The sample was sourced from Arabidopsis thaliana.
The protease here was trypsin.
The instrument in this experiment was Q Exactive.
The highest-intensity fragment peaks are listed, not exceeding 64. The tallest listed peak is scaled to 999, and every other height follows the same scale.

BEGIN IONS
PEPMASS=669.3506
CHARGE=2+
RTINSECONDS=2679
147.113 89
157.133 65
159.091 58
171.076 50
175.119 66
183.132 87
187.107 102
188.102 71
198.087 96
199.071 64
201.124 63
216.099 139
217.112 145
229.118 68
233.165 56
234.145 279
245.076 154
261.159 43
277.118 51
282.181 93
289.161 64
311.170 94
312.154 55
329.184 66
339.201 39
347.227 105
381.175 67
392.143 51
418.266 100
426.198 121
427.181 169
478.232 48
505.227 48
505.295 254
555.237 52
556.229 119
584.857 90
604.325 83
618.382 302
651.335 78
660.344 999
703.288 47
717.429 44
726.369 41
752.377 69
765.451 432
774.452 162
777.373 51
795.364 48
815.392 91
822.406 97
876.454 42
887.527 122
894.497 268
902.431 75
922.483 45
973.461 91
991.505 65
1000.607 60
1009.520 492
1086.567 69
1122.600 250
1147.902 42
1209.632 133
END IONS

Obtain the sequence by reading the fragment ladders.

Converting the precursor at m/z 669.3506 (2+) to neutral mass gives 1336.687 Da.

y ladder as read from the C-terminus, with water plus a proton (19.018) as the base:
y1 147.113: +128.095 = K
y2 234.145: +87.032 = S
y3 347.227: +113.082 = L/I
y4 418.266: +71.039 = A
y5 505.295: +87.029 = S
y6 618.382: +113.087 = L/I
y7 765.451: +147.069 = F
y8 894.497: +129.046 = E
y9 1009.520: +115.023 = D
y10 1122.600: +113.080 = L/I
y11 1209.632: +87.032 = S
End of the y ladder to MH+: 128.06 = Q

We read the b series from the N-terminus, starting from a proton (1.007):
b2 216.099: +215.092 = a gap, perhaps N + T, or Q + S
b3 329.184: +113.085 = L/I

Calculated mass 1336.687 Da; matched peptide QSLDEFLSALSK. Note that the steps do not separate L from I.

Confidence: 99%
Peak assignments: 147.113 -> y1; 188.102 -> a2; 198.087 -> b2-H2O; 199.071 -> b2-NH3; 201.124 -> int SL; 216.099 -> b2; 229.118 -> int LD; 233.165 -> int FL-CO; 234.145 -> y2; 245.076 -> int DE; 261.159 -> int FL; 277.118 -> int EF; 311.170 -> b3-H2O; 312.154 -> b3-NH3; 329.184 -> b3; 347.227 -> y3; 392.143 -> int DEF; 418.266 -> y4; 426.198 -> b4-H2O; 427.181 -> b4-NH3; 505.227 -> int LDEF; 505.295 -> y5; 555.237 -> b5-H2O; 556.229 -> b5-NH3; 618.382 -> y6; 660.344 -> precursor-H2O(2+); 703.288 -> b6-NH3; 765.451 -> y7; 815.392 -> b7-H2O; 894.497 -> y8; 902.431 -> b8-H2O; 973.461 -> b9-H2O; 991.505 -> y9-H2O; 1009.520 -> y9; 1122.600 -> y10; 1209.632 -> y11